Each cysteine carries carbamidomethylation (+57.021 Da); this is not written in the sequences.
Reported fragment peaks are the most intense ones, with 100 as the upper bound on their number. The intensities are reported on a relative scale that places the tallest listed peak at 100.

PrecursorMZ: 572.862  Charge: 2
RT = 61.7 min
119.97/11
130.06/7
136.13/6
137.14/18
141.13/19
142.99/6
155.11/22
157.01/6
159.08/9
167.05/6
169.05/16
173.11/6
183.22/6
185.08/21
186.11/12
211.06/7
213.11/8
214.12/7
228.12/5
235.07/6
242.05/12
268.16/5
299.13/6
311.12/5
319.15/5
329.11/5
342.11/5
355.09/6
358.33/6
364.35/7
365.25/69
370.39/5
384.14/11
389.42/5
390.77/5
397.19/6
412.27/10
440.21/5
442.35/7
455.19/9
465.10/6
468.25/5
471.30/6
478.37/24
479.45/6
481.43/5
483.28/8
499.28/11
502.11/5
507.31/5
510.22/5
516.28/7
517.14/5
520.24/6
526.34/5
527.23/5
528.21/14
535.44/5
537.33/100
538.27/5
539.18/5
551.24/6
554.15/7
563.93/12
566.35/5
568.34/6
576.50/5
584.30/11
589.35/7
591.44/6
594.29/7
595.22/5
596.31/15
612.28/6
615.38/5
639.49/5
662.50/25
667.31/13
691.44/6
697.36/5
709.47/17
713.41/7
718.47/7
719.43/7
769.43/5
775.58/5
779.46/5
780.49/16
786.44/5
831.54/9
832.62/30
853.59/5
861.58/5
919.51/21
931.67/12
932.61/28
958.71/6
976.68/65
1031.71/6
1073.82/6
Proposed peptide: APGSGLALLPLK(+8.01)
How sure: very strong, 99%
Formula: C47[13C]6H93N11[15N]2O14
Theoretical neutral mass: 1143.7107 Da
Backbone bonds with an ion: 11 of 11
Source protein: Epiplakin (EPPK1, P58107)
Taxon: Homo sapiens
Explained peaks:
y11(2+)	537.33
y3	365.25
y10	976.68
y8	832.62
y6	662.50
y4	478.37
y1	155.11
y9	919.51
a2	141.13
y1-H2O	137.14
b9	780.49
b2	169.05
b8	667.31
p-H2O(2+)	563.93
b6	483.28
y5	591.44
y4 isotope	479.45
y10-H2O	958.71
y2	268.16
a5	342.11
y7	775.58
a7	526.34

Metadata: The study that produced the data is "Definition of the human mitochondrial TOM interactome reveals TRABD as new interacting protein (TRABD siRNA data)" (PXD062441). The analysed material came from Homo sapiens. The study maps the human mitochondrial TOM complex interactome and identifies TRABD as a new interactor. In this dataset, HEK293 cells were treated with TRABD siRNA or non-targeting siRNA, SILAC labelled, and lysates were mixed to measure the effect of TRABD knockdown on the cellular proteome, in four biological replicates with a label switch. Protease for the digest: trypsin. Setup: Orbitrap Ascend, HCD. Fragment masses are of low resolution, good to about 0.5 m/z.